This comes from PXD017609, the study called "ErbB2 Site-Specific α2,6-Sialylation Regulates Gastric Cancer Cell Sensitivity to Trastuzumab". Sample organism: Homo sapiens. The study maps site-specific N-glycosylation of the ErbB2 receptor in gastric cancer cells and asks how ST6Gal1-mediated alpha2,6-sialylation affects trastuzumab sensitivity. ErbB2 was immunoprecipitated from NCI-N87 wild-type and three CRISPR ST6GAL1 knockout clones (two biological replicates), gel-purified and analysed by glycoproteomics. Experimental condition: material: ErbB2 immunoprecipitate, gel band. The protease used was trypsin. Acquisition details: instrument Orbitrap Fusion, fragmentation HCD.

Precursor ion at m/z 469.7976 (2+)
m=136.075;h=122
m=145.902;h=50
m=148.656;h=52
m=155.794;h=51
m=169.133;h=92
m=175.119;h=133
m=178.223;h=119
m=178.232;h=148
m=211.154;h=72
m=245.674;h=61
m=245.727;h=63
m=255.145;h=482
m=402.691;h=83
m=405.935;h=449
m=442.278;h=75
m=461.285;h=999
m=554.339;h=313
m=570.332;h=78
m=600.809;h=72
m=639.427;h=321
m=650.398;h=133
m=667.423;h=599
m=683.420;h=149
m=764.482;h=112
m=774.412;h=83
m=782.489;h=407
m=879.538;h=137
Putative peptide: RVLQGLPR, probability 0.99
Modifications: none
Error: -1.6 ppm
Explained intensity: 70%
Cleavages seen: 7 of 7
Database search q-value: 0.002
Species: Homo sapiens
Matched peaks: 461.285 [precursor-17(2+)], 667.423 [b6], 255.145 [y2-17], 782.489 [y7], 639.427 [a6], 554.339 [b5], 683.420 [y6], 650.398 [b6-17], 175.119 [y1], 764.482 [b7], 570.332 [y5], 442.278 [y4]